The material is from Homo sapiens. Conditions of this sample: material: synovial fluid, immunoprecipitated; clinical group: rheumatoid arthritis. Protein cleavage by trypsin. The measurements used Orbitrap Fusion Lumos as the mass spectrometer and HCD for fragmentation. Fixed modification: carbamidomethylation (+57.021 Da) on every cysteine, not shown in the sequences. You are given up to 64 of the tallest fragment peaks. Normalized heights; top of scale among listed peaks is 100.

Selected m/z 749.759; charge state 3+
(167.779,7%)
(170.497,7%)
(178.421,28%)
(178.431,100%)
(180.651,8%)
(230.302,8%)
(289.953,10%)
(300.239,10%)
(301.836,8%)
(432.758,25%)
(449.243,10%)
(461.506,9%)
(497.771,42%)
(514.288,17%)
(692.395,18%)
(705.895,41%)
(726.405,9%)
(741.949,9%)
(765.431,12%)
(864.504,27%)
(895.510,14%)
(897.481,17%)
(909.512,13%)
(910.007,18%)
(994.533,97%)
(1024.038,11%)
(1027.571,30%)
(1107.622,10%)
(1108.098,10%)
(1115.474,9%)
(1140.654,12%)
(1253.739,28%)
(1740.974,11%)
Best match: no peptide assigned
Neutral mass: 2246.255 Da